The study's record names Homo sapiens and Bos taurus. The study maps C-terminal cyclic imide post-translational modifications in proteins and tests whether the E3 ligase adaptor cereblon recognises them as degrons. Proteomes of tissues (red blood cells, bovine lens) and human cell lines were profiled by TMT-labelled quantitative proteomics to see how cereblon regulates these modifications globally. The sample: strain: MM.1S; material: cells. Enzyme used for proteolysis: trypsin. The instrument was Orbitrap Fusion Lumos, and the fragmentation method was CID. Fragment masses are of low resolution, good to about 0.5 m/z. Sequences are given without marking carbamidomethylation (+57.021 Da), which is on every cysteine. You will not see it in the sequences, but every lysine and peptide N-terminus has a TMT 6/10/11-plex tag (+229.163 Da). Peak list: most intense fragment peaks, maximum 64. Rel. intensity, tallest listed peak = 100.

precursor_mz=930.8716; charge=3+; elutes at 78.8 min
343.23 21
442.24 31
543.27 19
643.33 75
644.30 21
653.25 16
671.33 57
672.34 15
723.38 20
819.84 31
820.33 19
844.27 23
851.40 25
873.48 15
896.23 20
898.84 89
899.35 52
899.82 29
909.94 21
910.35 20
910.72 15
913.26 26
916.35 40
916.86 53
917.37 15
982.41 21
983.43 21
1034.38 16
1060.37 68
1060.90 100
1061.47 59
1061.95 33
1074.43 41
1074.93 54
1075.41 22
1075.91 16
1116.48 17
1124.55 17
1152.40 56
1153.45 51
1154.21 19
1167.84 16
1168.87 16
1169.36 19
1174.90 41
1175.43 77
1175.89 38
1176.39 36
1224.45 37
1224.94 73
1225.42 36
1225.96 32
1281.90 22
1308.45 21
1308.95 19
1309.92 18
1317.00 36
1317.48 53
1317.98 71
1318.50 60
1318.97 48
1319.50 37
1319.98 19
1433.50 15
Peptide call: LVTQPTLLSATAGRPSGSTPLGPLAR
ID confidence: 0.90
Modifications: only the fixed ones; Elemental formula: C120[13C]4H213N34[15N]O37; Precursor error: -1.3 ppm; Protein: AT-rich interactive domain-containing protein 3B (ARID3B, Q8IVW6); Position in protein: 46-71
Interpreted peaks: y22(2+) at 1060.90; y24(2+) at 1175.43; y25(2+) at 1224.94; b4 at 671.33; y12 at 1152.40; y12 M+1 at 1153.45; b2 at 442.24; b14(2+) at 819.84; b6-H2O at 851.40; b1 at 343.23; b7 at 982.41; y19-H2O(2+) at 896.23; y7 at 723.38; b3 at 543.27; b25(2+) at 1308.95; y23(2+) at 1124.55; b4 M+1 at 672.34